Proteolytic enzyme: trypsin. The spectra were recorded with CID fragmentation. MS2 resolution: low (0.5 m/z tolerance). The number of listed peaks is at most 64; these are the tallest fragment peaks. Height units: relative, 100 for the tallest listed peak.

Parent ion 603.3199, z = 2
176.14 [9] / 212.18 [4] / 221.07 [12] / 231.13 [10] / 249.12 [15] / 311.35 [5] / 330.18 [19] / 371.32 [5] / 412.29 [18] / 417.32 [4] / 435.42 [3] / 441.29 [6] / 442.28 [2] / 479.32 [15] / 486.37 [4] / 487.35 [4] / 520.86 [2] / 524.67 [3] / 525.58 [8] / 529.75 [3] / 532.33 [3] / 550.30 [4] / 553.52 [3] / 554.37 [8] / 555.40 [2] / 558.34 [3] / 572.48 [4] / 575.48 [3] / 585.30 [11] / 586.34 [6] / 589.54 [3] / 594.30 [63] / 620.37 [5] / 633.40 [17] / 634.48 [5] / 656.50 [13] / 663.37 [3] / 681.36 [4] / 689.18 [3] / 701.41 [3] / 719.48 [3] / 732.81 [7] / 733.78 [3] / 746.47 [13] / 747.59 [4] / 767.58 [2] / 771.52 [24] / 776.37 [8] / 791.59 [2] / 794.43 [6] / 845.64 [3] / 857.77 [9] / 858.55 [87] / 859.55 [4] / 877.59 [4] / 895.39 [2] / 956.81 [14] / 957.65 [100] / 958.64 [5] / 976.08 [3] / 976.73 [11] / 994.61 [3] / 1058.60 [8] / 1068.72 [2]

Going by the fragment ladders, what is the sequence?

The precursor has m/z 603.3199 and charge 2+, which gives a neutral mass of 1204.625 Da.

y ladder (C-terminus first), start = water + proton (19.018):
y? 212.18: +193.16 = residues not identified by this step
y? 311.35: +99.17 = V
y? 412.29: +100.94 = T
y? 525.58: +113.29 = L/I
y? 656.50: +130.92 = M
y? 771.52: +115.02 = D
y? 858.55: +87.03 = S
y? 957.65: +99.10 = V
y? 1058.60: +100.95 = T
Gap from the last y ion to MH+: 147.03 = F

The b ions, taken from the N-terminus, build up from a proton (1.007):
b2 249.12: +248.11 = perhaps F + T, or M(+15.99) + T (order unknown)
b? 435.42: +186.30 = perhaps W, or A + D, or E + G, or S + V (order unknown)
b? 550.30: +114.88 = D
b? 681.36: +131.06 = M
b? 794.43: +113.07 = L/I
b? 994.61: +200.18 = perhaps A + E, or L/I + S, or T + V (order unknown)
From the last b ion up to MH+ less water: 193.01 = residues not identified by this step

From these steps alone: FTVSDMLTV[193.16]. I and L are not distinguished.

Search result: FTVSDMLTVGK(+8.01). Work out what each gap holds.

GK(+8.01) accounts for the 193.16 gap (calc. 193.131).
The whole peptide comes to 1204.625 Da, against 1204.625 measured.

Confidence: 0.99
What each peak is: 212.18 y2, 231.13 b2-H2O, 249.12 b2, 311.35 y3, 330.18 b3-H2O, 412.29 y4, 417.32 b4-H2O, 435.42 b4, 479.32 y9^2, 525.58 y5, 532.33 b5-H2O, 550.30 b5, 594.30 prec-H2O^2, 656.50 y6, 663.37 b6-H2O, 681.36 b6, 771.52 y7, 776.37 b7-H2O, 794.43 b7, 858.55 y8, 859.55 y8 M+1, 877.59 b8-H2O, 957.65 y9, 958.64 y9 M+1, 994.61 b9, 1058.60 y10